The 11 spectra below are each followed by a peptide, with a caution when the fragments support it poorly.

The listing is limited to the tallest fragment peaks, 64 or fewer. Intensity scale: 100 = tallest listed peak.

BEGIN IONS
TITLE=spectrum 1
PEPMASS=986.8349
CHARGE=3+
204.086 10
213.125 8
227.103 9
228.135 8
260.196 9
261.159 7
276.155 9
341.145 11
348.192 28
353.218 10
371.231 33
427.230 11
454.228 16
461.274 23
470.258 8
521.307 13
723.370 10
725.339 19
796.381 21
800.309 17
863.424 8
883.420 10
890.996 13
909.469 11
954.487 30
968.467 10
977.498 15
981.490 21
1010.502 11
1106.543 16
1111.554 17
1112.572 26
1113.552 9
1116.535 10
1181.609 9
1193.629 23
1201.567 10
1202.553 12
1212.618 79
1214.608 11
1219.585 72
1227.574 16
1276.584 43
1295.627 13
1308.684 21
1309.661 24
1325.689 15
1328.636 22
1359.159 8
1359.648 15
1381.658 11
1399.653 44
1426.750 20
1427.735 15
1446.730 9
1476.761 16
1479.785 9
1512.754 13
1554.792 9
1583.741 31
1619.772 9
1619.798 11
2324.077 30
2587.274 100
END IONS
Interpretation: KIEPELQDSAQVSSHDSSTNGLINFLK picked at isotope +1, probability 90%
From protein: Glucose-6-phosphate isomerase b isoform X1 (gpib, A0AC58HSB6)
What each peak is:
* 260.196 = y2
* 521.307 = y4
* 261.159 = y4++
* 1193.629 = y11
* 1308.684 = y12
* 723.370 = y13++
* 1619.798 = y15
* 2587.274 = y24
* 371.231 = b3
* 1111.554 = b10
* 1512.754 = b14
* 2324.077 = b22
* 1427.735 = y13-H2O
* 353.218 = b3-H2O

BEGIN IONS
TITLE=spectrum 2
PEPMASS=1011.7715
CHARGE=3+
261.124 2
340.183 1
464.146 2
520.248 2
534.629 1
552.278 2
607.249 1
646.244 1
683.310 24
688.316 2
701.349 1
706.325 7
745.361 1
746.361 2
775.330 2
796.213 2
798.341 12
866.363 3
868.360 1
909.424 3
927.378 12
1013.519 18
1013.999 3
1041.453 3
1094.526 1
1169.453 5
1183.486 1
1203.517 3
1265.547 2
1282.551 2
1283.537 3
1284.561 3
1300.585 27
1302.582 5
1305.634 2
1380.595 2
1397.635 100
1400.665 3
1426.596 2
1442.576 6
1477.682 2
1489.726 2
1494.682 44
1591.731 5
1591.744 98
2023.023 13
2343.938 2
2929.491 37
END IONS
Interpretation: WTGDFVC[Carbamidomethyl]TSDIC[Carbamidomethyl]PPPPYIEN[Deamidated]GSYNSR, probability 99%
From protein: Complement factor H (cfh, E2FHP4)
What each peak is:
* 683.310 = y6
* 798.341 = y7
* 927.378 = y8
* 1203.517 = y10
* 1300.585 = y11
* 1397.635 = y12
* 1494.682 = y13
* 1591.744 = y14
* 607.249 = b5
* 706.325 = b6
* 866.363 = b7
* 1169.453 = b10
* 1282.551 = b11
* 1442.576 = b12
* 261.124 = y4-H2O++
* 1283.537 = y11-NH3
* 1380.595 = y12-NH3
* 1477.682 = y13-NH3
* 688.316 = b6-H2O
* 464.146 = C[Carbamidomethyl]TSD internal

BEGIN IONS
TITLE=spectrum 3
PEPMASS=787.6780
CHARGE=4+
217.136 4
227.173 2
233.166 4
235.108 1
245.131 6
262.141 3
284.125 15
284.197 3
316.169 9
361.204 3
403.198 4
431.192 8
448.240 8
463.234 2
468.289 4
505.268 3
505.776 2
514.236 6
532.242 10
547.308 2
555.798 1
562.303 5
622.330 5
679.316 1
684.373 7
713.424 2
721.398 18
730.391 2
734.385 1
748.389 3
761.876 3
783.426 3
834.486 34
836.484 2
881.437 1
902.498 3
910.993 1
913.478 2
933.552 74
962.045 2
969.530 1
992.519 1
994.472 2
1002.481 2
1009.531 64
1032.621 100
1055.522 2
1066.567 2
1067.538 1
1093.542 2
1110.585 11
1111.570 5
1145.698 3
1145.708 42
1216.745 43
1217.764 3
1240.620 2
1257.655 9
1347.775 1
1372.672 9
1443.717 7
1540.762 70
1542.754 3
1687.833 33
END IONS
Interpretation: [Carbamidomethyl]-ILSHNVIVVIAMLFPADFTPEVHVSVDK, probability 55%; alternatively ILSH[Carbamidomethyl]NVIVVIAMLFPADFTPEVHVSVDK, probability 15%
What each peak is, taking the likeliest candidate:
* 262.141 = y2
* 361.204 = y3
* 448.240 = y4
* 547.308 = y5
* 684.373 = y6
* 783.426 = y7
* 1009.531 = y9
* 505.268 = y9++
* 1110.585 = y10
* 555.798 = y10++
* 1257.655 = y11
* 1372.672 = y12
* 1443.717 = y13
* 1540.762 = y14
* 1687.833 = y15
* 284.197 = b2
* 622.330 = b5
* 721.398 = b6
* 834.486 = b7
* 933.552 = b8
* 1032.621 = b9
* 1145.708 = b10
* 1216.745 = b11
* 1347.775 = b12
* 992.519 = y9-NH3
* 1093.542 = y10-NH3
* 1240.620 = y11-NH3
* 761.876 = y14-H2O++
* 217.136 = ML-CO internal
* 245.131 = ML internal
* 284.125 = PAD internal
* 316.169 = IAM internal
* 431.192 = FPAD internal
* 463.234 = AMLF internal
* 532.242 = PADFT internal
* 562.303 = PEVHV internal

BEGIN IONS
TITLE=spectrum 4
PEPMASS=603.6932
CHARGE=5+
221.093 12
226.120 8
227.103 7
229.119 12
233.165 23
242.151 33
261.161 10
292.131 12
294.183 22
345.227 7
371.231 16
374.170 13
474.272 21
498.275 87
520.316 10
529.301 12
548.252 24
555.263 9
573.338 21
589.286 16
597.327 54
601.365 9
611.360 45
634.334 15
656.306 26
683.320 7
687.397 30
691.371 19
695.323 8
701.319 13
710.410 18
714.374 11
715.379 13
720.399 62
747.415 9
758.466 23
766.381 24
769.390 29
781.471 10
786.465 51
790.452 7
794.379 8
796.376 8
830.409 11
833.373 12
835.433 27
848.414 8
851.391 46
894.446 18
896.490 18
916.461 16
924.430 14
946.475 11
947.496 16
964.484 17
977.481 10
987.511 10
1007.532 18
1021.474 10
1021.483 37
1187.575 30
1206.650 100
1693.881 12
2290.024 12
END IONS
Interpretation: KIEPELQDDAEVHSHDSSTN[Deamidated]GLIGFFK, probability 90%
From protein: Glucose-6-phosphate isomerase (gpia, A0A8M1PDD1)
What each peak is:
* 294.183 = y2
* 498.275 = y4
* 611.360 = y5
* 781.471 = y7
* 896.490 = y8
* 371.231 = b3
* 597.327 = b5
* 710.410 = b6
* 796.376 = b14++

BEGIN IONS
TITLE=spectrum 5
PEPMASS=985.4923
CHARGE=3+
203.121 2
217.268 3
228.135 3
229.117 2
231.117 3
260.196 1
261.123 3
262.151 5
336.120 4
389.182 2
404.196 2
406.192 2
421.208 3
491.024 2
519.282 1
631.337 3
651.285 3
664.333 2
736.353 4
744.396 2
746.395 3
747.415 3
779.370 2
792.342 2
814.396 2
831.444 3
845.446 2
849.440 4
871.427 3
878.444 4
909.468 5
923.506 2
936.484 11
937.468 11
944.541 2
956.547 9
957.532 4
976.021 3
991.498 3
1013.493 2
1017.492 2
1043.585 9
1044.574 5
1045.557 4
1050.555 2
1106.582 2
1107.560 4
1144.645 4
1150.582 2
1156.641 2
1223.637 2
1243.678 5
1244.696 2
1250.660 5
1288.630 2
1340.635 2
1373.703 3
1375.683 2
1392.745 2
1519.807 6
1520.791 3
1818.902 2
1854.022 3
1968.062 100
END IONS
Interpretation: VMFGPEMVMLGPDEQFTVLSLSGDKPK picked at isotope +2, probability 90%
From protein: Major vault protein (mvp, Q6P3L0)
What each peak is:
* 631.337 = y6
* 831.444 = y8
* 944.541 = y9
* 1144.645 = y11
* 909.468 = y17++
* 231.117 = b2
* 792.342 = b7
* 203.121 = a2

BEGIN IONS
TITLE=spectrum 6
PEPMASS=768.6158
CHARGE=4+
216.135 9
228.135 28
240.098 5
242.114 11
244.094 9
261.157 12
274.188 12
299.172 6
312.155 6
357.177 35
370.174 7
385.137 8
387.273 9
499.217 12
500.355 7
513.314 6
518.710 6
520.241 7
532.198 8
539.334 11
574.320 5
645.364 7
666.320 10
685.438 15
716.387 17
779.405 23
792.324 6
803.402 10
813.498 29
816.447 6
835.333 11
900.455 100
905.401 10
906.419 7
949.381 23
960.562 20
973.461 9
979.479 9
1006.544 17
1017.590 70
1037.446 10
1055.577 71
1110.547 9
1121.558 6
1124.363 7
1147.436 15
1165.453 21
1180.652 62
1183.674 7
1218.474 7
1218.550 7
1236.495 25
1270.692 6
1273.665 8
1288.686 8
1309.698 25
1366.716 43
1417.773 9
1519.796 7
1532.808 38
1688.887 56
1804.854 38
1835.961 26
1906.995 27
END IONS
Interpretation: DAQH[Carbamidomethyl]YYNSEAFGVDFSKPEIAAAEINK, probability 35%; alternatively D[Carbamidomethyl]AQHYYNSEAFGVDFSKPEIAAAEINK, probability 30%
What each peak is, taking the likeliest candidate:
* 261.157 = y2
* 574.320 = y5
* 645.364 = y6
* 716.387 = y7
* 1055.577 = y10
* 1183.674 = y11
* 1270.692 = y12
* 1417.773 = y13
* 1532.808 = y14
* 816.447 = y15++
* 1688.887 = y16
* 1835.961 = y17
* 1906.995 = y18
* 835.333 = b6
* 949.381 = b7
* 518.710 = b8++
* 1165.453 = b9
* 1236.495 = b10
* 1110.547 = y21-NH3++
* 1147.436 = b9-H2O
* 1218.474 = b10-H2O
* 357.177 = EIN internal

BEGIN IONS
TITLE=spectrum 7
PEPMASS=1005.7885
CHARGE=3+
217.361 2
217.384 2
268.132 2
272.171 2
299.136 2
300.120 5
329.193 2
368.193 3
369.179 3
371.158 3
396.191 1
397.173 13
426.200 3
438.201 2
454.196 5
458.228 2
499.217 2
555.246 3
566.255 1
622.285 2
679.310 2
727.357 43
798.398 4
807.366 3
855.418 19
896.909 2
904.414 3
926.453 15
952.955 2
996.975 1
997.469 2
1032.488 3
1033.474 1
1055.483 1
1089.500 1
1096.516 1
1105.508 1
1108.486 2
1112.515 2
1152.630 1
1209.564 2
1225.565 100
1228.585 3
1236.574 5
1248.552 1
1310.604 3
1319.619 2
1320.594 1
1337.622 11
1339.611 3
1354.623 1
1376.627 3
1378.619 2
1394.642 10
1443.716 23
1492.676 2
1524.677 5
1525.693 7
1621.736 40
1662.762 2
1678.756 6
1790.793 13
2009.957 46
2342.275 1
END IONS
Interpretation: GAP[Oxidation]GPP[Oxidation]GPSGPQGFTGPP[Oxidation]GEP[Oxidation]GEAGAP[Oxidation]GPMGPR, probability 55%; alternatively GAP[Oxidation]GPP[Oxidation]GPSGPQGFTGPP[Oxidation]GEP[Oxidation]GEAGAPGPM[Oxidation]GPR, probability 15%
What each peak is, taking the likeliest candidate:
* 272.171 = y2
* 329.193 = y3
* 727.357 = y7
* 798.398 = y8
* 855.418 = y9
* 926.453 = y10
* 1055.483 = y11
* 1112.515 = y12
* 1225.565 = y13
* 1354.623 = y14
* 1524.677 = y16
* 1621.736 = y17
* 1678.756 = y18
* 1310.604 = y28++
* 299.136 = b4
* 396.191 = b5
* 566.255 = b7
* 807.366 = b10
* 904.414 = b11
* 1032.488 = b12
* 1089.500 = b13
* 1236.574 = b14
* 1337.622 = b15
* 1394.642 = b16
* 1790.793 = b20
* 1378.619 = y30-H2O++
* 1319.619 = b15-H2O
* 1320.594 = b15-NH3
* 1376.627 = b16-H2O
* 368.193 = a5
* 268.132 = P[Oxidation]GP internal
* 300.120 = P[Oxidation]GE internal
* 369.179 = TGPP[Oxidation] internal
* 371.158 = P[Oxidation]GEA internal
* 397.173 = PP[Oxidation]GE internal
* 438.201 = P[Oxidation]GPP[Oxidation]G internal
* 499.217 = P[Oxidation]GEAGA internal
* 1525.693 = y16 M+1

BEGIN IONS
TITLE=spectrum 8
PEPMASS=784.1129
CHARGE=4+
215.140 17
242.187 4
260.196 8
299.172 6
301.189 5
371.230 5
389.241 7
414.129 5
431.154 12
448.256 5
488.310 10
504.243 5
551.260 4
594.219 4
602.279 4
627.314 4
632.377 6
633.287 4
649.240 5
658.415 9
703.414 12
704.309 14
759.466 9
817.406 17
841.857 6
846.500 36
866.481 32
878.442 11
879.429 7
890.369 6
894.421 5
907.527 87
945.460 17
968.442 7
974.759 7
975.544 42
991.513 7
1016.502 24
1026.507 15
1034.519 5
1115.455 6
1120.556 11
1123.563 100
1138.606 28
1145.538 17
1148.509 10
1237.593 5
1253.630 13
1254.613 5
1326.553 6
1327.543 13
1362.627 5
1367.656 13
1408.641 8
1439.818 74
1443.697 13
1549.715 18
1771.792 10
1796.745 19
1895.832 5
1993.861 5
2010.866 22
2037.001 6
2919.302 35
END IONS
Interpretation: TLSAGSHAEHEGK[Carbamidomethyl]PYC[Carbamidomethyl]NNPC[Carbamidomethyl]YAALFGPK, probability 15%; alternatively TLSAGSHAEH[Carbamidomethyl]EGKPYC[Carbamidomethyl]NNPC[Carbamidomethyl]YAALFGPK, probability 10%; alternatively TLSAGSH[Carbamidomethyl]AEHEGKPYC[Carbamidomethyl]NNPC[Carbamidomethyl]YAALFGPK, probability 10%
What each peak is, taking the likeliest candidate:
* 301.189 = y3
* 448.256 = y4
* 632.377 = y6
* 703.414 = y7
* 866.481 = y8
* 1026.507 = y9
* 1123.563 = y10
* 1237.593 = y11
* 1771.792 = y15
* 2919.302 = y26
* 215.140 = b2
* 1362.627 = b13
* 2010.866 = b18
* 1993.861 = b18-NH3
* 649.240 = PYC[Carbamidomethyl]NN internal

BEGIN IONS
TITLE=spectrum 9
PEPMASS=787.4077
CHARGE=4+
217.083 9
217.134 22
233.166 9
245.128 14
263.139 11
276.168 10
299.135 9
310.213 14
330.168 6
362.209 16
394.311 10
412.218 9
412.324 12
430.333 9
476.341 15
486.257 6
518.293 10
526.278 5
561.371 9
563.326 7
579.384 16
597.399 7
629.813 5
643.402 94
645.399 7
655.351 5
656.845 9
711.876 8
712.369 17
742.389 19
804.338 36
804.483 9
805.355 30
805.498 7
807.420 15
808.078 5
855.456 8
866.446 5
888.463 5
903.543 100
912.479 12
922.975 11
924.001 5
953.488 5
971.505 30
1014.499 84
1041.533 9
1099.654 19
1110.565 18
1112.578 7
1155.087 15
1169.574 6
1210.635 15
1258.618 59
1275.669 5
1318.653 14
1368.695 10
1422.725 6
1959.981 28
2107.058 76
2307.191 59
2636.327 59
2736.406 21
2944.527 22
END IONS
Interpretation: NSPLVSELSLFDIAH[Carbamidomethyl]TPGVAADLSHIETR, probability 15%; alternatively NSPLVSELSLFDIAHTPGVAAD[Carbamidomethyl]LSHIETR, probability 15%; alternatively NSPLVSELSLFDIAHTPGVAADLSH[Carbamidomethyl]IETR, probability 5%
What each peak is, taking the likeliest candidate:
* 276.168 = y2
* 518.293 = y4
* 655.351 = y5
* 742.389 = y6
* 855.456 = y7
* 1041.533 = y9
* 1112.578 = y10
* 866.446 = y16++
* 922.975 = y17++
* 1959.981 = y18
* 2107.058 = y19
* 1110.565 = y20++
* 2307.191 = y21
* 1210.635 = y22++
* 807.420 = y22+++
* 2636.327 = y24
* 1318.653 = y24++
* 912.479 = y25+++
* 299.135 = b3
* 412.218 = b4
* 971.505 = y18-H2O++
* 310.213 = PLV internal
* 330.168 = SEL internal

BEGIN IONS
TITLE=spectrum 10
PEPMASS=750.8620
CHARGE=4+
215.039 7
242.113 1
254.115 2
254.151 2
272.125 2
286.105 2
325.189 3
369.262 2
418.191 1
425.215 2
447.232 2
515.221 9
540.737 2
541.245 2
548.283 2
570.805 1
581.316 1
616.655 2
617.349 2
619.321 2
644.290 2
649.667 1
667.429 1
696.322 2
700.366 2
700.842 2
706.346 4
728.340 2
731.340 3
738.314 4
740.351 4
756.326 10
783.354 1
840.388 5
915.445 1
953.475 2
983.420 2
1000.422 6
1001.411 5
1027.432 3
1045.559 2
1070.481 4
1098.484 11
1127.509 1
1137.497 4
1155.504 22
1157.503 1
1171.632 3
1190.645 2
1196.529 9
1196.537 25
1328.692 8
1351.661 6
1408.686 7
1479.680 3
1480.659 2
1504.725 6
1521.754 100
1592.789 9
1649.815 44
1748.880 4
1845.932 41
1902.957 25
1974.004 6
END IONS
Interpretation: GDRGEPGSP[Oxidation]GTAGPVGAP[Oxidation]GPNGPSGAVGRP[Oxidation]GNR, probability 35%
What each peak is:
* 570.805 = y12++
* 1521.754 = y16
* 1592.789 = y17
* 1649.815 = y18
* 1748.880 = y19
* 1845.932 = y20
* 1902.957 = y21
* 1974.004 = y22
* 515.221 = b5
* 756.326 = b8
* 1027.432 = b11
* 1098.484 = b12
* 1155.504 = b13
* 1479.680 = b17
* 740.351 = b17++
* 1504.725 = y16-NH3
* 738.314 = b8-H2O
* 540.737 = b12-H2O++
* 1137.497 = b13-H2O
* 696.322 = b16-NH3++
* 731.340 = b17-H2O++
* 1070.481 = a12
* 1127.509 = a13
* 242.113 = PGS internal
* 254.115 = P[Oxidation]GT-H2O internal
* 254.151 = GPV internal
* 272.125 = P[Oxidation]GT internal
* 325.189 = AGPV internal

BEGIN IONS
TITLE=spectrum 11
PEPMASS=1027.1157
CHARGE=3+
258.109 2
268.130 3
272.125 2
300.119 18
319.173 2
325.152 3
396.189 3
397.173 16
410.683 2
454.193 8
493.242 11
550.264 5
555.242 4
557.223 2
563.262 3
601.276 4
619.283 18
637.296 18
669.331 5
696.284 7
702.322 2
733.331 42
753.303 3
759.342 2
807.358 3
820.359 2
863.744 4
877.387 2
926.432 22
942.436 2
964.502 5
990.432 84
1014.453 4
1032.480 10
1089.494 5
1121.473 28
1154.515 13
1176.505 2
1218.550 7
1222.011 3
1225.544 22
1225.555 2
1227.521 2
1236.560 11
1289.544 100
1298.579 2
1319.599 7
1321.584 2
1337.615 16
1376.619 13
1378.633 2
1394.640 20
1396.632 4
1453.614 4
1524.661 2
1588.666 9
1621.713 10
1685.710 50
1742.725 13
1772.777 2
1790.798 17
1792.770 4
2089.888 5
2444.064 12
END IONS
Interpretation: GP[Oxidation]PGPAGSP[Oxidation]GPQGFTGPP[Oxidation]GEP[Oxidation]GEP[Oxidation]GSP[Oxidation]GPM[Oxidation]GSR, probability 55%; alternatively GPP[Oxidation]GPAGSPGP[Oxidation]QGFTGPP[Oxidation]GEP[Oxidation]GEP[Oxidation]GSP[Oxidation]GPM[Oxidation]GSR, probability 15%
What each peak is, taking the likeliest candidate:
* 319.173 = y3
* 563.262 = y5
* 733.331 = y7
* 820.359 = y8
* 410.683 = y8++
* 877.387 = y9
* 990.432 = y10
* 1176.505 = y12
* 1289.544 = y13
* 1588.666 = y16
* 1685.710 = y17
* 1742.725 = y18
* 1222.011 = y25++
* 268.130 = b3
* 325.152 = b4
* 493.242 = b6
* 550.264 = b7
* 637.296 = b8
* 807.358 = b10
* 1032.480 = b12
* 1089.494 = b13
* 1236.560 = b14
* 1337.615 = b15
* 1394.640 = b16
* 1790.798 = b20
* 2089.888 = b23
* 669.331 = y7-CH4SO
* 926.432 = y10-CH4SO
* 1225.544 = y13-CH4SO
* 1524.661 = y16-CH4SO
* 1621.713 = y17-CH4SO
* 619.283 = b8-H2O
* 1014.453 = b12-H2O
* 1218.550 = b14-H2O
* 1319.599 = b15-H2O
* 1376.619 = b16-H2O
* 1772.777 = b20-H2O
* 258.109 = GSP[Oxidation] internal
* 300.119 = P[Oxidation]GE internal
* 396.189 = P[Oxidation]GPQ internal
* 397.173 = PP[Oxidation]GE internal
* 557.223 = P[Oxidation]GEP[Oxidation]GS internal

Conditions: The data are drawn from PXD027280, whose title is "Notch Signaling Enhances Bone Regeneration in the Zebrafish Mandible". The sample was sourced from Danio rerio. The study asks how Notch signaling affects bone regeneration after mandibular injury in zebrafish, using pharmacological Notch inhibition and conditional transgenic Notch stimulation. Proteomics of the regenerating mandible tissue was used to examine how Notch shapes the metabolic landscape of the callus. Digestion protease: trypsin. Measurements were performed with Q Exactive HF as the instrument. Multiply charged fragments may be listed at their singly charged m/z, since the data were charge-deconvoluted.